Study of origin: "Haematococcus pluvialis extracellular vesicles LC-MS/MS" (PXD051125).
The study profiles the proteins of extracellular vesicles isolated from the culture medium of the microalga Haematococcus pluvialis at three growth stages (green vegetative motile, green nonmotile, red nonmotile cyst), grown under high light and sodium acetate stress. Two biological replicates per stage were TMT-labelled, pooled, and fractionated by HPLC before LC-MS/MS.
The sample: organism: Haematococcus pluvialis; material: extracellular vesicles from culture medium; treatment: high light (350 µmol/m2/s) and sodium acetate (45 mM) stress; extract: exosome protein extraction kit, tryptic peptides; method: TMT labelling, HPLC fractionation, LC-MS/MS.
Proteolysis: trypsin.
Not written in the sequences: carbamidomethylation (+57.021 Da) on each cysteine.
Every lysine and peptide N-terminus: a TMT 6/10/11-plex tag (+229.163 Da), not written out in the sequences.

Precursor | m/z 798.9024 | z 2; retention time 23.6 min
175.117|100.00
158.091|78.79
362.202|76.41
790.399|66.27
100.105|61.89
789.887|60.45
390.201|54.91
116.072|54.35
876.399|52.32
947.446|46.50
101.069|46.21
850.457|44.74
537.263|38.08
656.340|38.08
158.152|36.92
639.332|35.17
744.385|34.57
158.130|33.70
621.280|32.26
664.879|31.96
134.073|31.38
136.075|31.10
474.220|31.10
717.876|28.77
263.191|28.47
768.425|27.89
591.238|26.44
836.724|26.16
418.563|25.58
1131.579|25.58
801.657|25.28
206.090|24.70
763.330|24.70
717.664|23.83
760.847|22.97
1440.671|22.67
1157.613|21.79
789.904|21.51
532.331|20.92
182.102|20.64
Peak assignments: {"136.075": "Y immonium", "158.091": "y1-NH3", "175.117": "y1", "362.202": "a1", "390.201": "b1", "789.904": "precursor-H2O++", "790.399": "precursor-NH3++", "876.399": "b5", "947.446": "b6", "1131.579": "b8"}
Proposed peptide: CTEQQAIAAGYR
Probability correct: 0.75